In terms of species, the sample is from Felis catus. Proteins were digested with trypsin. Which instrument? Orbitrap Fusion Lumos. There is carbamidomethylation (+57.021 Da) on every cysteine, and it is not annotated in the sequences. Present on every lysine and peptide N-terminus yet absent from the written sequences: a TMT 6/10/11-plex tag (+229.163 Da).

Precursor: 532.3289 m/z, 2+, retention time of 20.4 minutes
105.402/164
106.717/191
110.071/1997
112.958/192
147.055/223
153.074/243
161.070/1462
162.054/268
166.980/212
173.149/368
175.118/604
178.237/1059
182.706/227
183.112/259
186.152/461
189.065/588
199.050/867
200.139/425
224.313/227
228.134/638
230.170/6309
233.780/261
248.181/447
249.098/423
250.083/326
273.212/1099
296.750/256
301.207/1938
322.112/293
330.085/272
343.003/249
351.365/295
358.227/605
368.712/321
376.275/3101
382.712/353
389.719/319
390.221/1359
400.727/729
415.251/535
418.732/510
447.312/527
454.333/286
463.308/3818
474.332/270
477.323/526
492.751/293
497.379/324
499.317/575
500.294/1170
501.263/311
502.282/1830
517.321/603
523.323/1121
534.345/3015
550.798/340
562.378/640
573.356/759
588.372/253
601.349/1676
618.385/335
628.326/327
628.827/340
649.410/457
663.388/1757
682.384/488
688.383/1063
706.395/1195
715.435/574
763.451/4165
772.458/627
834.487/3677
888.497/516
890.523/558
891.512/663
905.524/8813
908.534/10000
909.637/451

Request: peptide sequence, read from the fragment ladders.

The precursor ion at m/z 532.3289 carries charge 2+, so its neutral mass is 1062.643 Da.

From the C-terminus, the y series, with water plus one proton (19.018) as its origin:
y1 376.275: +357.257 = K(+229.16)
y2 463.308: +87.033 = S
y3 562.378: +99.070 = V
y4 649.410: +87.032 = S
y 763.451: +114.041 = tentatively N, or G + G
Remaining mass between the last y ion and MH+: 300.20 = A with the terminal +229.16

b-ion ladder, read starting at the N-terminus, from a single proton (1.007):
b1 301.207: +300.200 = A with the terminal +229.16
b2 358.227: +57.020 = G
b3 415.251: +57.024 = G
b4 502.282: +87.031 = S
b5 601.349: +99.067 = V
b6 688.383: +87.034 = S
What is left from the last b ion to MH+ less water: 357.26 = K(+229.16)

We match the spectrum to AGGSVSK, calculated mass 1062.644 Da.

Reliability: confident
Peak assignments: 230.170 [whole tag], 273.212 [a1], 301.207 [b1], 358.227 [b2], 376.275 [y1], 415.251 [b3], 463.308 [y2], 502.282 [b4], 523.323 [parent-H2O(2+)], 562.378 [y3], 573.356 [a5], 601.349 [b5], 649.410 [y4], 688.383 [b6], 763.451 [y6]